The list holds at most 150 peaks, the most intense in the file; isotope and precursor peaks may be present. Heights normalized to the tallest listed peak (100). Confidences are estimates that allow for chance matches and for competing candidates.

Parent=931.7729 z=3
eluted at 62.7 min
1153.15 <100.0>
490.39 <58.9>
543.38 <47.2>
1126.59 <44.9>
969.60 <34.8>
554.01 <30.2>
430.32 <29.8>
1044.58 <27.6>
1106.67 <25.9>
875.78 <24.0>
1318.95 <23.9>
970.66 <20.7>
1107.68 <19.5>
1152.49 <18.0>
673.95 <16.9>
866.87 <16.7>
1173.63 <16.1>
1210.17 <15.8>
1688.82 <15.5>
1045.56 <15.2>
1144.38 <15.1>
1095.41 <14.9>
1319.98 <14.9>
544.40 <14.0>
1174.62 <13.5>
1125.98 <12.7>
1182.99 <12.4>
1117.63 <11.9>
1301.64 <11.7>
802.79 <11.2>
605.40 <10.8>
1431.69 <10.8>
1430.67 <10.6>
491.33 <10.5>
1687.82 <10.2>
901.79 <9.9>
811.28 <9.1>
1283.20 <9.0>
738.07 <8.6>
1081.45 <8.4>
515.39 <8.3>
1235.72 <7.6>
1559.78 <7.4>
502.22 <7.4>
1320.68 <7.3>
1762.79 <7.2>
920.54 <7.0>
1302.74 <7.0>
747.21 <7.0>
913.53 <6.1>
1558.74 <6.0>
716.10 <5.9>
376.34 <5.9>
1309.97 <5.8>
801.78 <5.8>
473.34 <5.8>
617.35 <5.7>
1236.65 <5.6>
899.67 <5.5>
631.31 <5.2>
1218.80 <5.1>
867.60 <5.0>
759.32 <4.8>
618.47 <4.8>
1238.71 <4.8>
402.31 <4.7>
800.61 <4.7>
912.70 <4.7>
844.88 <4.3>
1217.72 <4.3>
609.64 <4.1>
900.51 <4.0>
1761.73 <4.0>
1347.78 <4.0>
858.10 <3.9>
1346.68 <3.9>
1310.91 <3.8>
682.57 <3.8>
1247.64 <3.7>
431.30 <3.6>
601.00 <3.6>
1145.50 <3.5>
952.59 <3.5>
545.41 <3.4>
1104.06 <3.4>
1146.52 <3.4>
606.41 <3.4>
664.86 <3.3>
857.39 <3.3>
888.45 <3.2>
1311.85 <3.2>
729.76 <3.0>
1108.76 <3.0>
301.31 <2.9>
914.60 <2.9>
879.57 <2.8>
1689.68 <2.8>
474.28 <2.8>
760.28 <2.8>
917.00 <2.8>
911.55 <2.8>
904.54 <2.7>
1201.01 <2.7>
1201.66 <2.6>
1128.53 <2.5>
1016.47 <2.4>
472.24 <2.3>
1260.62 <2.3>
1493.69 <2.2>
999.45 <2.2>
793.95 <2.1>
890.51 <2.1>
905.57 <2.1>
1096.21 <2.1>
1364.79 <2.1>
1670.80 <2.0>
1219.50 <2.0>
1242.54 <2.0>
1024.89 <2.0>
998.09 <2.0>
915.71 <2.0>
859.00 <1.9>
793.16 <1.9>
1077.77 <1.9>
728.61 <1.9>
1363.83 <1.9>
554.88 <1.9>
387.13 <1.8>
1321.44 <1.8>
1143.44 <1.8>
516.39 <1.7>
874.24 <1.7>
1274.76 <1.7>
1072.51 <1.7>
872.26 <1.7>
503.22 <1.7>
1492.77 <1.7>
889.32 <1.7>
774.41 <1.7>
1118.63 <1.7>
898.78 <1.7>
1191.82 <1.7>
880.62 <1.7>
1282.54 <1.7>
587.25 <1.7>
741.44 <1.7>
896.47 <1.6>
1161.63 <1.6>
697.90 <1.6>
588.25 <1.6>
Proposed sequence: (tmt)-AEIPC(cam)EDEQEQEHN(-nh3)GPLDNK(tmt) [70%]; else another sequence or form [30%]
Peak annotations:
- 490.39: y2
- 543.38: b3
- 969.60: y7
- 554.01: y8++
- 430.32: b2
- 1044.58: b7
- 1106.67: y8
- 875.78: y13++
- 970.66: y7 M+1
- 1107.68: y8 M+1
- 1152.49: b18++
- 1173.63: b8
- 1045.56: b7 M+1
- 1095.41: b17++
- 544.40: b3 M+1
- 1174.62: b8 M+1
- 1125.98: y17++
- 1182.99: y18++
- 1301.64: b9
- 605.40: y3
- 1431.69: b10 M+1
- 1430.67: b10
- 491.33: y2 M+1
- 1687.82: b12
- 811.28: y12++
- 738.07: y11-H2O++
- 515.39: a3
- 1235.72: y9
- 1302.74: b9 M+1
- 1558.74: b11
- 376.34: y1
- 473.34: y2-NH3
- 1236.65: y9 M+1
- 402.31: a2
- 800.61: b5
- 1217.72: y9-H2O
- 682.57: y10++
- 431.30: b2 M+1
- 606.41: y3 M+1
- 301.31: b1
- 911.55: b6-H2O
- 1670.80: b12-NH3
- 1492.77: y11

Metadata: Species sampled: Homo sapiens. Experimental condition: run type: fraction series; strain: Jurkat; material: cells; health: T-cell acute lymphoblastic leukemia cell line; time: 4 hours; tmt channels: vehicle (DMSO) x3, ALV1 1 µM, ALV2 1 µM; fraction: 21. Digestion: trypsin. Peptides were fragmented with CID and the spectra were recorded on Orbitrap Fusion Lumos. Expect fragment mass errors of up to 0.5 m/z.